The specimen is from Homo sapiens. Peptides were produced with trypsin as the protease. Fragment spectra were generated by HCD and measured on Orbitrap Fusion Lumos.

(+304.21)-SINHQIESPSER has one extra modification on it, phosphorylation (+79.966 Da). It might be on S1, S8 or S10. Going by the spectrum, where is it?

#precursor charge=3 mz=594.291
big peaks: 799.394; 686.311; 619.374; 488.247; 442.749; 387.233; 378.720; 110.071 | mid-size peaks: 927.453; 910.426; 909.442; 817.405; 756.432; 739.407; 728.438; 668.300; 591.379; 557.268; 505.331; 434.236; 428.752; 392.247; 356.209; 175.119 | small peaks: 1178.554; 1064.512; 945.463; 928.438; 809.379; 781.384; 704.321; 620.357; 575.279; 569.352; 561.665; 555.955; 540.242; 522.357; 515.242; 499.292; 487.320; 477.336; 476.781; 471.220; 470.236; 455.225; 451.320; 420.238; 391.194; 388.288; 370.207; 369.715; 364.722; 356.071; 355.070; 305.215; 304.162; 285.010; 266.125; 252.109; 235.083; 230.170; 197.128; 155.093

Agreement with y3 at 391.194 and y4 at 488.247 is found for S8 but not for S10. Supporting ion data: b4^2 at 378.720, b5^2 at 442.749 and b3 at 619.374. Fit: S8, not S1. Site: S8. Peptide: (+304.21)-SINHQIES(+79.97)PSER.

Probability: 99%
Peak labels: {"175.119": "y1", "304.162": "y2", "391.194": "y3", "488.247": "y4", "392.247": "b1", "505.331": "b2", "619.374": "b3", "756.432": "b4", "378.720": "b4^2", "442.749": "b5^2", "499.292": "b6^2", "470.236": "y4-H2O", "471.220": "y4-NH3", "557.268": "y5-H3PO4", "686.311": "y6-H3PO4", "799.394": "y7-H3PO4", "927.453": "y8-H3PO4", "1064.512": "y9-H3PO4", "1178.554": "y10-H3PO4", "487.320": "b2-H2O", "739.407": "b4-NH3", "369.715": "b4-H2O^2", "370.207": "b4-NH3^2", "434.236": "b5-NH3^2", "477.336": "a2", "591.379": "a3", "728.438": "a4", "252.109": "internal NH", "266.125": "internal HQ", "110.071": "imm. H", "305.215": "tag ion"}